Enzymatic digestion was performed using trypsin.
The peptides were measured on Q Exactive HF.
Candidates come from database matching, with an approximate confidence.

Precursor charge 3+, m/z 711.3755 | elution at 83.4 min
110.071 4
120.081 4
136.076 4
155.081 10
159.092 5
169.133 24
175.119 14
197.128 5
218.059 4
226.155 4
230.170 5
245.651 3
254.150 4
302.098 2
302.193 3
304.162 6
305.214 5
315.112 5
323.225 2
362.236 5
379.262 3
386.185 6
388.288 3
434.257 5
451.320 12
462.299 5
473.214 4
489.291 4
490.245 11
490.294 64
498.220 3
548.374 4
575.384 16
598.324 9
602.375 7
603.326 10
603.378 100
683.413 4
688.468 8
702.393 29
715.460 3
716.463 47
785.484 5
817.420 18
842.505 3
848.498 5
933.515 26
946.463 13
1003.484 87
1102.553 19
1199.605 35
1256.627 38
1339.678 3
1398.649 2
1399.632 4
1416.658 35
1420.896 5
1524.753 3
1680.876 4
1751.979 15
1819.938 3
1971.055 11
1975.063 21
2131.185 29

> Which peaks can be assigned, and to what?
175.119 y1; 304.162 y2; 490.245 y3; 603.326 y4; 702.393 y5; 817.420 y6; 946.463 y7; 1003.484 y8; 1102.553 y9; 1199.605 y10; 1256.627 y11; 1416.658 y12; 362.236 b1; 490.294 b2; 603.378 b3; 716.463 b4; 933.515 b6; 473.214 y3-NH3; 1398.649 y12-H2O; 1399.632 y12-NH3; 462.299 a2; 575.384 a3; 688.468 a4; 155.081 int GP; 169.133 int PV-CO; 197.128 int PV; 218.059 int C[+57.0215]G; 254.150 int GPV; 302.098 int GED; 315.112 int C[+57.0215]GP; 498.220 int PVGED; 159.092 W immonium; 305.214 tag ion

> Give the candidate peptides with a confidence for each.
[+304.2071]-GQLIC[+57.0215]GPVGEDVLWER
Confidence in the match: firm, 99%

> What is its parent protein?
cysteine--tRNA ligase (Cars2, A0A8I5ZXZ9), residues 442 to 457 (not unique: other genes encoding it, 1).

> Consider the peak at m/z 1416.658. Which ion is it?
The peak at m/z 1416.658 belongs to y12, i.e. the last 12 residues (CGPVGEDVLWER), charge 1+.

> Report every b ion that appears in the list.
b1, b2, b3, b4 and b6.

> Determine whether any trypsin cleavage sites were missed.
There are none.